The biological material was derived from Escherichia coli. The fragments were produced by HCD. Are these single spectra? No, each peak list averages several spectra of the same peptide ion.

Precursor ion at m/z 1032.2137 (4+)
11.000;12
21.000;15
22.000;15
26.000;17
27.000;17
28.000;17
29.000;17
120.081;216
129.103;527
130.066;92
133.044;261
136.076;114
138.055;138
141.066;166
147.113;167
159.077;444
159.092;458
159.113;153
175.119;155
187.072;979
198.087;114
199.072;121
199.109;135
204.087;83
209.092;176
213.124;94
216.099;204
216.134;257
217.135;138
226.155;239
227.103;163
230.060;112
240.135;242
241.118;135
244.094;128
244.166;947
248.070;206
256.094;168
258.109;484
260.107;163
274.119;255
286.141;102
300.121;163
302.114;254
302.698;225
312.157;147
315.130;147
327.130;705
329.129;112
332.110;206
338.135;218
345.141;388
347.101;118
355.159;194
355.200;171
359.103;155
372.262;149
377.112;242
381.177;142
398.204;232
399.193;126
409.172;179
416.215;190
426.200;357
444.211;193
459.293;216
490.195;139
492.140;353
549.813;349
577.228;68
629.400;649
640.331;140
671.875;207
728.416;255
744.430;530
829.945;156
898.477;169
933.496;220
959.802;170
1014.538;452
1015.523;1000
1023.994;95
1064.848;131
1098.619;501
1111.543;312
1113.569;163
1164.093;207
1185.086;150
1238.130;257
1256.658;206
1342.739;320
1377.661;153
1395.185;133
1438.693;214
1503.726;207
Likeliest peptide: GEASVC[+57.0215]SEDWESGEEFTC[+57.0215]TVAHSDLPFPEKN[+0.9840]AVSKPK
Estimated probability: 99%
PTMs: carbamidomethylation on C6, carbamidomethylation on C18 and deamidation on N31 | Backbone bonds with an ion: 18 of 36 | Order taken from the database: G1-E2, C6-E11, G13-F16, C18-V20, A21-D24, P26-F27, P28-K30, A32-V33
Fragment ions: Imm-F (120.08), y1-H2O (129.10), Imm-C(cam) (133.04), y1 (147.11), a2 (159.08), Imm-W (159.09), b2 (187.07), internal PE-CO (199.11), internal PE-H2O (209.09), internal SK (216.13), y2-H2O (226.16), internal PE (227.10), internal C[+57.0215]S-H2O (230.06), y2 (244.17), internal C[+57.0215]S (248.07), b3 (258.11), internal VC[+57.0215] (260.11), internal DW-CO (274.12), internal N[+0.9840]AV (286.14), internal DW (302.11), b4-H2O (327.13), internal SED (332.11), b4 (345.14), internal PEK (355.20), internal C[+57.0215]SE-H2O (359.10), y3 (372.26), internal C[+57.0215]SE (377.11), a5 (416.22), b5-H2O (426.20), b5 (444.21), y4 (459.29), internal C[+57.0215]SED (492.14), y10^2 (549.81), y6 (629.40), internal PEKN[+0.9840]AV (640.33), y12^2 (671.88), y13^2 (728.42), y7 (744.43), y17^2 (933.50), y10 (1098.62), y20^2 (1113.57), y21^2 (1164.09), y12 (1342.74), y25^2 (1395.19), y26^2 (1438.69)